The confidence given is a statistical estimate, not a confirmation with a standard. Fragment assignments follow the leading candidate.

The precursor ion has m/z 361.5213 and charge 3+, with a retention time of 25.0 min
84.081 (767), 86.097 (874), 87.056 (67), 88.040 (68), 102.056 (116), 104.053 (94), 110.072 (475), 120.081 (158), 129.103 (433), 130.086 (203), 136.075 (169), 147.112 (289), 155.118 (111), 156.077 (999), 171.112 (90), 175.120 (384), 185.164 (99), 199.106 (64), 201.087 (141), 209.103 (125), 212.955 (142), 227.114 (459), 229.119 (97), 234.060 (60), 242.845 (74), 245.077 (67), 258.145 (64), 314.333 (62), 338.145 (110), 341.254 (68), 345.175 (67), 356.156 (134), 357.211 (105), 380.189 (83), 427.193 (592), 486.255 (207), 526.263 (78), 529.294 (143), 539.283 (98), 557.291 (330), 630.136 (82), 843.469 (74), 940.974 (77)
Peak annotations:
y1 +H 156.08
y2 +A 227.11
y3 +E 356.16
y4 +A 427.19
y5 +V 526.26
b3 +KLD 357.21
b4 +E 486.26
b5 +A 557.29
y2-H2O 209.10
y3-H2O 338.15
b5-H2O 539.28
a5 529.29
int. AV 171.11
int. EA 201.09
int. LD 229.12
int. DE 245.08
immonium K-NH3 84.08
immonium L/I 86.10
immonium D 88.04
immonium E 102.06
immonium H 110.07
Candidate sequences:
1. KLDEAVAEAH (99%)
Chemical formula: C46H75N13O17
Error: +1.6 ppm
Explained intensity: 68%
Backbone bonds with an ion: 7 of 9
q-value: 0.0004
Source protein: Adenosylhomocysteinase (AHCY, Q3MHL4)
Location: 389-398
Measured neutral mass: 1081.542 Da
Order not fixed by the main ion series: K1-D3

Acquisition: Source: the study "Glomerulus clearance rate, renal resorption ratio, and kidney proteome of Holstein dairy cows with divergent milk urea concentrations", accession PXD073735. Organism(s): Bos taurus. Proteolytic enzyme: trypsin. Data acquired on Q Exactive HF.